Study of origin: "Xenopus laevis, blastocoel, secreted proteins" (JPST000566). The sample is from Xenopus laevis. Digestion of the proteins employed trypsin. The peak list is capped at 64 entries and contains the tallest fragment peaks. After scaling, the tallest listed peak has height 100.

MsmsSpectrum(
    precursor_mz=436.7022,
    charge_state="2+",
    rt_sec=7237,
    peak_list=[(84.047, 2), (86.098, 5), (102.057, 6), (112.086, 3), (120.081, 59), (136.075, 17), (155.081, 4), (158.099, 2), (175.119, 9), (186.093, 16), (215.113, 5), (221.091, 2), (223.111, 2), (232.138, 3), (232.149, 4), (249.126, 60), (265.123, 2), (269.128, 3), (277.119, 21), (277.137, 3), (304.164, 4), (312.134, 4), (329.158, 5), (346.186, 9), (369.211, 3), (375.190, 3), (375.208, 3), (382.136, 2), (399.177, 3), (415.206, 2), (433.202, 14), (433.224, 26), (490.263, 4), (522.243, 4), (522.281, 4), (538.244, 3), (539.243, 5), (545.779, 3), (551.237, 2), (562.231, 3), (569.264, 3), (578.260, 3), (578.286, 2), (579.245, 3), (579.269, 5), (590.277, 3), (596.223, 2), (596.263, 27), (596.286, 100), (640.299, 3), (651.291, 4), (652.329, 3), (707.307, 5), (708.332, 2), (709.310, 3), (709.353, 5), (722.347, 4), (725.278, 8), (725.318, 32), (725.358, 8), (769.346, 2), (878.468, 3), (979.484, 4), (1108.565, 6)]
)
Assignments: y1 +R at 175.119 | y2 +G at 232.138 | y3 +N at 346.186 | y4 +S at 433.224 | y5 +Y at 596.286 | y6 +E at 725.318 | b2 +FE at 277.119 | y2-NH3 at 215.113 | y3-NH3 at 329.158 | y4-H2O at 415.206 | y5-H2O at 578.260 | y5-NH3 at 579.245 | y6-H2O at 707.307 | a2 at 249.126 | imm. E-H2O at 84.047 | imm. E at 102.057 | imm. R-NH3 at 112.086 | imm. F at 120.081 | imm. Y at 136.075
First choice: FEYSNGR (firm)
Mods: none
Elemental formula: C38H53N11O13
Calculated monoisotopic mass: 871.3824 Da
Precursor mass error: +8.5 ppm
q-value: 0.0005
Precursor neutral mass: 871.390 Da